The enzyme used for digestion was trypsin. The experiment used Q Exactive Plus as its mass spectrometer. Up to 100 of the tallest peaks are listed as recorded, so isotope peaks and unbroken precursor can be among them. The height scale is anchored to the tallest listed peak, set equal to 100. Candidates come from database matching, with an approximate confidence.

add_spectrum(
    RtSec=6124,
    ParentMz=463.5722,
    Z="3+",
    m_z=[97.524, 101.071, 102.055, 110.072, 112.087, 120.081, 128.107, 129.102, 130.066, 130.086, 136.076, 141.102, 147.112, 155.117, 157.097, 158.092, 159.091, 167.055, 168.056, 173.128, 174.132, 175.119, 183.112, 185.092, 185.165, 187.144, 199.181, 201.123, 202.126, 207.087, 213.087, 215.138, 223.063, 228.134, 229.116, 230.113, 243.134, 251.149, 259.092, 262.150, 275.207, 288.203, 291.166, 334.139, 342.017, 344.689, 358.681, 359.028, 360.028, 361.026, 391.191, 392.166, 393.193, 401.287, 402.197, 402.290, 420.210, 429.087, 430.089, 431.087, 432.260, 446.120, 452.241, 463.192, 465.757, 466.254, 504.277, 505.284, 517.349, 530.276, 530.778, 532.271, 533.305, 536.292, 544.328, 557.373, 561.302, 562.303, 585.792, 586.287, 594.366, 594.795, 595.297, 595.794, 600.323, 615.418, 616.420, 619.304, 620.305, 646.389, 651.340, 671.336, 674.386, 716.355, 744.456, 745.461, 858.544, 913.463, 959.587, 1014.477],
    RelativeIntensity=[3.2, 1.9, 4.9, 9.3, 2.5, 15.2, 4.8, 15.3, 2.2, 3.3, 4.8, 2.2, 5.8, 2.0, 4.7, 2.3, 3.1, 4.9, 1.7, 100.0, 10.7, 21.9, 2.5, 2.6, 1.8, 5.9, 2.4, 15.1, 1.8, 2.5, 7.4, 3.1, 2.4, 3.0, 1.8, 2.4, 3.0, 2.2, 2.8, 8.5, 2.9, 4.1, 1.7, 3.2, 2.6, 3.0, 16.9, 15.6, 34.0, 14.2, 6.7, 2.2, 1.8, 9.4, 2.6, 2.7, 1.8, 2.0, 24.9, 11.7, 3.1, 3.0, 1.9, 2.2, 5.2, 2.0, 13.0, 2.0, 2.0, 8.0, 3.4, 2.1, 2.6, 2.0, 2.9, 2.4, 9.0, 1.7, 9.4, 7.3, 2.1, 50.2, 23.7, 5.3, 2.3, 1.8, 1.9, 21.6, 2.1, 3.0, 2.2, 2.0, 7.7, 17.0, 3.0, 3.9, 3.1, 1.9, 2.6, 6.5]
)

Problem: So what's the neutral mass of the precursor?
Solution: The neutral mass is 1387.695 Da, from (m/z − 1.00728) × 3.

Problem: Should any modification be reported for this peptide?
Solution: No modification to report.

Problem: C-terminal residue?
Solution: Arginine (R)

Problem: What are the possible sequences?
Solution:
  SIEELERELDR: secure

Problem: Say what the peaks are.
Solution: 102.055 (immonium E); 112.087 (immonium R-NH3); 158.092 (y1-NH3); 173.128 (a2); 174.132 (a2 13C); 175.119 (y1); 183.112 (b2-H2O); 201.123 (b2); 202.126 (b2 13C); 344.689 (y5++); 465.757 (y7++); 466.254 (y7++ 13C); 530.276 (y8++); 530.778 (y8++ 13C); 532.271 (y4); 585.792 (y9-H2O++); 594.795 (y9++); 595.297 (y9++ 13C); 595.794 (y9++ 13C2); 651.340 (y10++); 913.463 (y7-NH3)

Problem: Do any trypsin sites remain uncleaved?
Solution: The chain stayed uncut after R7, which makes 1.